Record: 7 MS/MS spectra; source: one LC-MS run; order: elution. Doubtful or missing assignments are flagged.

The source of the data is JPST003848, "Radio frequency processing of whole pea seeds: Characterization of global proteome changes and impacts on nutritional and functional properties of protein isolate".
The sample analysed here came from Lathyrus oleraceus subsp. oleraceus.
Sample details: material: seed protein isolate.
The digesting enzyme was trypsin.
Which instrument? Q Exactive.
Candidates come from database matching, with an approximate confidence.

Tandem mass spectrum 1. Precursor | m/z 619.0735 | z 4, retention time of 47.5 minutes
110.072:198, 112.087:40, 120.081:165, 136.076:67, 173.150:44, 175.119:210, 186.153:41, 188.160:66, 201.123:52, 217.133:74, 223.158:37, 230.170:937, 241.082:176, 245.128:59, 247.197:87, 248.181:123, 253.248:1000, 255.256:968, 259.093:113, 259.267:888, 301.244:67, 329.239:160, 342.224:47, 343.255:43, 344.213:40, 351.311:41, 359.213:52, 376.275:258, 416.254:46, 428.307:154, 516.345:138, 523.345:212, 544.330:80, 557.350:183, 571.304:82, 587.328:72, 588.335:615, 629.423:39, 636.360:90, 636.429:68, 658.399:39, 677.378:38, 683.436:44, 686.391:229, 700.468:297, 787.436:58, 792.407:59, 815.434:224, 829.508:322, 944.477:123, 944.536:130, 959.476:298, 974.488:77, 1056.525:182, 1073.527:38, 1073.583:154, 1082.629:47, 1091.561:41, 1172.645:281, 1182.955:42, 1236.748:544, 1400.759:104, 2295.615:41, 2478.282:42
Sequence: [TMT6plex]-VVEEEEEEVVEDEPGK[TMT6plex]R[Methyl]
Certainty: very low, 30%
Other candidates: [TMT6plex]-VVEEEEEEVVEDE[Methyl]PGK[TMT6plex]R, very low, 10%
Observed mass: 2472.265 Da
Annotated peaks, taking the likeliest candidate: y4 at 700.468; y5 at 829.508; y6 at 944.536; y7 at 1073.583; y8 at 1172.645; y9^2+ at 636.360; y10 at 1400.759; b1 at 329.239; b2 at 428.307; b3 at 557.350; b4 at 686.391; b5 at 815.434; b6 at 944.477; b7 at 1073.527; y4-NH3 at 683.436; y4-NH3^2+ at 342.224; a1 at 301.244; a4 at 658.399; a5 at 787.436; intact tag at 230.170

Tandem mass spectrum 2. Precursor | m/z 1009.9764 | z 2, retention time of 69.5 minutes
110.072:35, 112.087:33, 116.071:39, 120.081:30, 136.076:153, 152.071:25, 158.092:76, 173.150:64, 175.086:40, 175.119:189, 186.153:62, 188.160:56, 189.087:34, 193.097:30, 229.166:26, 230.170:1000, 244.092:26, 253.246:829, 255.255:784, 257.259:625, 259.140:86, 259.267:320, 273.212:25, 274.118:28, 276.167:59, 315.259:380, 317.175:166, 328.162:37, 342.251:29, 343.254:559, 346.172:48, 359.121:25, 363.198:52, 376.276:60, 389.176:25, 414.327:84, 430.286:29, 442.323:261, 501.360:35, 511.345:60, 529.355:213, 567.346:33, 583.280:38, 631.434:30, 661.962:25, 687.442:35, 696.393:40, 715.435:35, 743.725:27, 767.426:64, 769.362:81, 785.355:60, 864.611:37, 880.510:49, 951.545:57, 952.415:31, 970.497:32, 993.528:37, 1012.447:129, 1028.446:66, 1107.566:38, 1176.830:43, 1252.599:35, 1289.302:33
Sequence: [TMT6plex]-LVSWYDNEWGYSN[Deamidated]R
Certainty: fairly high, 85%
Molecular formula: C90[13C]4H128N21[15N]O28
Source protein: Glyceraldehyde-3-phosphate dehydrogenase (KIW84_010293, A0A9D5BDK3)
Taxon: Pisum sativum
Observed mass: 2017.938 Da
Annotated peaks: y1 at 175.119; b1 at 343.254; b2 at 442.323; b3 at 529.355; b4 at 715.435; b6 at 993.528; b7 at 1107.566; y1-NH3 at 158.092; b3-H2O at 511.345; a1 at 315.259; a2 at 414.327; a3 at 501.360; a4 at 687.442; internal-DNE at 359.121; imm R-NH3 at 112.087; imm Y at 136.076; intact tag at 230.170

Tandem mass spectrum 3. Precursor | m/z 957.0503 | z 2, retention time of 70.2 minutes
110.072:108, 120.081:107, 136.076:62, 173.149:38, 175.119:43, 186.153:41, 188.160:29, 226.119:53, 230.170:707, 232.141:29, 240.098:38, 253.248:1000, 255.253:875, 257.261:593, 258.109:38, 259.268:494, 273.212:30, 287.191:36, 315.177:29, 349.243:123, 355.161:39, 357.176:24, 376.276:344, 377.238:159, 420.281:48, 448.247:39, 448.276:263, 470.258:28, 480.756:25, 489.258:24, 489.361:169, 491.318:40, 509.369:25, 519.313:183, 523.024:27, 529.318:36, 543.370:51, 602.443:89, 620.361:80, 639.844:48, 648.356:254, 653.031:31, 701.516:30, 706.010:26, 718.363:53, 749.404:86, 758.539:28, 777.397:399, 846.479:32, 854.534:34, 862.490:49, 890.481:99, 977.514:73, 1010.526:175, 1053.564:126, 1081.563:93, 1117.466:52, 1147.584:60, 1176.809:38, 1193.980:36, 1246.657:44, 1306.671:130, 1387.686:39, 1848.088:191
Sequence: [TMT6plex]-FAAEEISSM[Oxidation]VLIK[TMT6plex] at M+1
Certainty: high, 99%
Molecular formula: C81[13C]8H148N16[15N]2O25S
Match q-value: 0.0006
Observed mass: 1912.086 Da (M+1 peak)
Annotated peaks: y1 at 376.276; y2 at 489.361; y3 at 602.443; y4 at 701.516; b1 at 377.238; b2 at 448.276; b3 at 519.313; b4 at 648.356; b5 at 777.397; b6 at 890.481; b7 at 977.514; b9-CH4SO at 1147.584; b10-CH4SO at 1246.657; a1 at 349.243; a2 at 420.281; a3 at 491.318; a4 at 620.361; a5 at 749.404; a6 at 862.490; imm F at 120.081; intact tag at 230.170

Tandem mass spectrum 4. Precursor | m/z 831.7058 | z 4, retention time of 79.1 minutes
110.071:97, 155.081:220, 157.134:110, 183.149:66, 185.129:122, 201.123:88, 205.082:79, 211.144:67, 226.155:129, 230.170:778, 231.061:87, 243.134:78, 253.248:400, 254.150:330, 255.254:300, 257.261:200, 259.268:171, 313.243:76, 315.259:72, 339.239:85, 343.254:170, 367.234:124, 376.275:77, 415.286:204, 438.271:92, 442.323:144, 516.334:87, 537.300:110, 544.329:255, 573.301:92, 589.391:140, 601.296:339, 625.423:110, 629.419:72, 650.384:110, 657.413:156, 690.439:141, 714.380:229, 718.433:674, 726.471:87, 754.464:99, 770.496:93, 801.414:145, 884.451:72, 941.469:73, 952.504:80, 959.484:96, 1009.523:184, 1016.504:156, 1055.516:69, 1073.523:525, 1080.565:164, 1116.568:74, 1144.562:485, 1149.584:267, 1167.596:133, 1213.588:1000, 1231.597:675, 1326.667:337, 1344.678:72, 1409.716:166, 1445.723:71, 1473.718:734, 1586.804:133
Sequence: [TMT6plex]-MSH[Oxidation]ISTGGGASLELLEGK[TMT6plex]PLPGVLALDDA at M+1
Certainty: medium, 80%
Other candidates: [TMT6plex]-M[Oxidation]SHISTGGGASLELLEGK[TMT6plex]PLPGVLALDDA at M+1, very low, 10%
Source protein: Phosphoglycerate kinase (KIW84_010284, A0A9D5BBA5)
Taxon: Pisum sativum
Observed mass: 3322.794 Da (M+1 peak)
Annotated peaks, taking the likeliest candidate: y2 at 205.082; b3 at 601.296; b4 at 714.380; b5 at 801.414; b7 at 959.484; b8 at 1016.504; b9 at 1073.523; b10 at 1144.562; b11 at 1231.597; b12 at 1344.678; b13 at 1473.718; b14 at 1586.804; b6-H2O at 884.451; b7-H2O at 941.469; b9-H2O at 1055.516; b11-H2O at 1213.588; b12-H2O at 1326.667; a3 at 573.301; a10 at 1116.568; a13 at 1445.723; internal-PG at 155.081; internal-LA-CO at 157.134; internal-PL-CO at 183.149; internal-LA at 185.129; internal-IS at 201.123; internal-PL at 211.144; internal-DD at 231.061; internal-LE at 243.134; internal-PGV at 254.150; internal-LPGV at 367.234; internal-GK[TMT6plex] at 415.286; internal-PGVLA at 438.271; internal-EGK[TMT6plex] at 544.329; internal-GK[TMT6plex]PL at 625.423; internal-LEGK[TMT6plex] at 657.413; imm H at 110.071; intact tag at 230.170

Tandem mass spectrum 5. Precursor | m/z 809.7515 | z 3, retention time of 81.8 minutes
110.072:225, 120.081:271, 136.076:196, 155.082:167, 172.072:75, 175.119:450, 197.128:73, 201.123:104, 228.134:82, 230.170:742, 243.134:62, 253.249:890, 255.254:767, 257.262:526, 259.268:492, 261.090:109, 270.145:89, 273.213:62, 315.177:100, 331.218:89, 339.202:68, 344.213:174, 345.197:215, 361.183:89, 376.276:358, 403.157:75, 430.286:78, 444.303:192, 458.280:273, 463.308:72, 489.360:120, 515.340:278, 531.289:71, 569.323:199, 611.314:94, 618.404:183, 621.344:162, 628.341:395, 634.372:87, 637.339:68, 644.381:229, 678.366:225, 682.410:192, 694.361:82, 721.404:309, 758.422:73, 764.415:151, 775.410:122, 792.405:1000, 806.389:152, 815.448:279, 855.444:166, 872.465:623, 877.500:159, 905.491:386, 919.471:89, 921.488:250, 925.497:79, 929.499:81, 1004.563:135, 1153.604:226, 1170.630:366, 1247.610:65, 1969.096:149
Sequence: [TMT6plex]-DLYGNIVLSGGTTMFPGIADR at M+1
Certainty: fairly high, 90%
Molecular formula: C105[13C]4H173N26[15N]O33S
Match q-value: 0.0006
Observed mass: 2426.233 Da (M+1 peak)
Annotated peaks: y1 at 175.119; y3 at 361.183; y5 at 531.289; y6 at 628.341; y7 at 775.410; b1 at 345.197; b2 at 458.280; b3 at 621.344; b4 at 678.366; b5 at 792.405; b6 at 905.491; b7 at 1004.563; y6-NH3 at 611.314; a2 at 430.286; a5 at 764.415; a6 at 877.500; internal-PGIA at 339.202; imm F at 120.081; imm Y at 136.076; intact tag at 230.170

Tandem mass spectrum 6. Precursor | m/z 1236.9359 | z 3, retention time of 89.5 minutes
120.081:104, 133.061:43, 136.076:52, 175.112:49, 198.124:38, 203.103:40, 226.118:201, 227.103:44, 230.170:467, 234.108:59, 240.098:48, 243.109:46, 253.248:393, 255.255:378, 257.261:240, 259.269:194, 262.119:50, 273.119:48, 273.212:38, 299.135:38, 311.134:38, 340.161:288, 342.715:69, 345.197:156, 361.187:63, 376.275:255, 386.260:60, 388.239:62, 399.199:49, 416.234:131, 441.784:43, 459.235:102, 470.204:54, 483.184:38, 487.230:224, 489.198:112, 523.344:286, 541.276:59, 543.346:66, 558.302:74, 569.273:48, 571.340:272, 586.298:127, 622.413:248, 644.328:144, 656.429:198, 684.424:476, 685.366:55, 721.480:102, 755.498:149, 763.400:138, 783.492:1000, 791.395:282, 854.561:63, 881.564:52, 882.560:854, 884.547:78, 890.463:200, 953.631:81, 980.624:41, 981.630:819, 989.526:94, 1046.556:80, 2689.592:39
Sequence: [+229.1629]-DAPMFVVGVNENEYK[+229.1629]PEFDIISNASC[+45.9877]TTN
Certainty: fairly high, 90%
Observed mass: 3707.786 Da
Annotated peaks: y1 at 133.061; y2 at 234.108; b1 at 345.197; b2 at 416.234; b4 at 644.328; b5 at 791.395; b6 at 890.463; b7 at 989.526; b8 at 1046.556; a2 at 388.239; a5 at 763.400; imm F at 120.081; imm Y at 136.076; intact tag at 230.170

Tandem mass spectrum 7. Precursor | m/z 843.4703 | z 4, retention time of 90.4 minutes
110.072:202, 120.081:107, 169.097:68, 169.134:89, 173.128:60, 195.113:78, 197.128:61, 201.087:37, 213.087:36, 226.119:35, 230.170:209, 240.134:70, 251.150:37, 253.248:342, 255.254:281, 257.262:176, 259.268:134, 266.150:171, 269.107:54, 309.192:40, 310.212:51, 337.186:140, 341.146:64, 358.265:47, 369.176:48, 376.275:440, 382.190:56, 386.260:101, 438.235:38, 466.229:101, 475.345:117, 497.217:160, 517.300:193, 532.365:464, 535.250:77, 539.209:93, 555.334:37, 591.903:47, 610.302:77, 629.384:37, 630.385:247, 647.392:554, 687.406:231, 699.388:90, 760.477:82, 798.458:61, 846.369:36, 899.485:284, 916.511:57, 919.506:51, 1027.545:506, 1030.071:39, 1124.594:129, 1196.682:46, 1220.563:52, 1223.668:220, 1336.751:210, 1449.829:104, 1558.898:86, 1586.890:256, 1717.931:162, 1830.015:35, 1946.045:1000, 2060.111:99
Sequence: [TMT6plex]-GVMLGPDQPVILHMLDIPPAAESLN[Deamidated]GVK[TMT6plex]
Certainty: high, 99%
Molecular formula: C146[13C]8H254N34[15N]2O43S2
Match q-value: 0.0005
Source protein: Malate dehydrogenase (KIW84_063357, A0A9D4W9U4)
Taxon: Pisum sativum
Observed mass: 3369.852 Da
Annotated peaks: y1 at 376.275; y2 at 475.345; y3 at 532.365; y4 at 647.392; y5 at 760.477; b2 at 386.260; b3 at 517.300; b4 at 630.385; b5 at 687.406; b7 at 899.485; b8 at 1027.545; b9 at 1124.594; b10 at 1223.668; b11 at 1336.751; b12 at 1449.829; b13 at 1586.890; b14 at 1717.931; b16 at 1946.045; b17^2+ at 1030.071; y4-H2O at 629.384; a2 at 358.265; a13 at 1558.898; internal-PA at 169.097; internal-PV-CO at 169.134; internal-PP at 195.113; internal-PV at 197.128; internal-AE at 201.087; internal-PD at 213.087; internal-QP at 226.119; internal-PAA at 240.134; internal-LH at 251.150; internal-PPA at 266.150; internal-HM at 269.107; internal-PVI at 310.212; internal-PPAA at 337.186; internal-PDQ at 341.146; internal-PAAE at 369.176; internal-LHM at 382.190; internal-PPAAE at 466.229; internal-HMLD at 497.217; imm H at 110.072; intact tag at 230.170